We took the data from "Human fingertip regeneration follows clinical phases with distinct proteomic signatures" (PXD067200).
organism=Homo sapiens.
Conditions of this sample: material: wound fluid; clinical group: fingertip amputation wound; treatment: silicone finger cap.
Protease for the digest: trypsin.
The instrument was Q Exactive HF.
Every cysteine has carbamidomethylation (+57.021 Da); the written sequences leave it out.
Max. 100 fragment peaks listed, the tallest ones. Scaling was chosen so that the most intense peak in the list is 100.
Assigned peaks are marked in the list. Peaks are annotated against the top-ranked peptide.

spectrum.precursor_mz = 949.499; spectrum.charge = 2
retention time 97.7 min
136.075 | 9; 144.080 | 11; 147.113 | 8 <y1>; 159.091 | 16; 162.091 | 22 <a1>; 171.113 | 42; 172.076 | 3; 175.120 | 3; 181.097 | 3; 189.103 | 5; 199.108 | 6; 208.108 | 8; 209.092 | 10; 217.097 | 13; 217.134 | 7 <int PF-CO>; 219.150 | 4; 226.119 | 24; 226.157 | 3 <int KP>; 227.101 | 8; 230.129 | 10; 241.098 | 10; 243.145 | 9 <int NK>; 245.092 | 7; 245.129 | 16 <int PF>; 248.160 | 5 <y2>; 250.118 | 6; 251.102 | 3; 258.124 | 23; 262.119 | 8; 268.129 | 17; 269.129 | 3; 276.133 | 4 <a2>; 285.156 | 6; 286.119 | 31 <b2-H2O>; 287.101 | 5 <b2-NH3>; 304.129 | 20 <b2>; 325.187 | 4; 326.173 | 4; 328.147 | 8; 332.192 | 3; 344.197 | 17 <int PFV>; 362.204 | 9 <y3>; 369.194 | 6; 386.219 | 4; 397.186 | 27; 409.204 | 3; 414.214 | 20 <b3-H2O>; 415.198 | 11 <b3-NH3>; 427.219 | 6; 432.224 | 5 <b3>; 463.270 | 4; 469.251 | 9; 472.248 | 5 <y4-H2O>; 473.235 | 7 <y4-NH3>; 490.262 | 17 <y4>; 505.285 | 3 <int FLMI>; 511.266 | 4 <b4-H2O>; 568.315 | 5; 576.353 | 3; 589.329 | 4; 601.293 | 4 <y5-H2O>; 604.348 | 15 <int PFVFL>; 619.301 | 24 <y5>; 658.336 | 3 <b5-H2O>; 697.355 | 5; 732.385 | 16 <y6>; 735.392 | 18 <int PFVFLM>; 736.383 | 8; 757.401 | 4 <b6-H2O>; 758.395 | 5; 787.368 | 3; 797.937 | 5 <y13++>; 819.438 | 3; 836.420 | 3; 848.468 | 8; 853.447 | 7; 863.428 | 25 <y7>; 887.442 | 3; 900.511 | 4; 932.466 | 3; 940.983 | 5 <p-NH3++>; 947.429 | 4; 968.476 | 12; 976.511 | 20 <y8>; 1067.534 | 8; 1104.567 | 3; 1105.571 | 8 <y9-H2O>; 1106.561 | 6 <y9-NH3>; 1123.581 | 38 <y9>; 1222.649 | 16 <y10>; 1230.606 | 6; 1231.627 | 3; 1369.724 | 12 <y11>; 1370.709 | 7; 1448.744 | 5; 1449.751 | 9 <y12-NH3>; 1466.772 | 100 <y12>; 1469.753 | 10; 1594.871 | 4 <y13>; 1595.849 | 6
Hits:
1) (ac)-FNKPFVFLMIEQNTK [uncertain]
2) FNK(ac)PFVFLMIEQNTK [outside chance]
Protein match: Alpha-1-antitrypsin (SERPINA1, P01009) | Position in protein: 390-404 | Species: Homo sapiens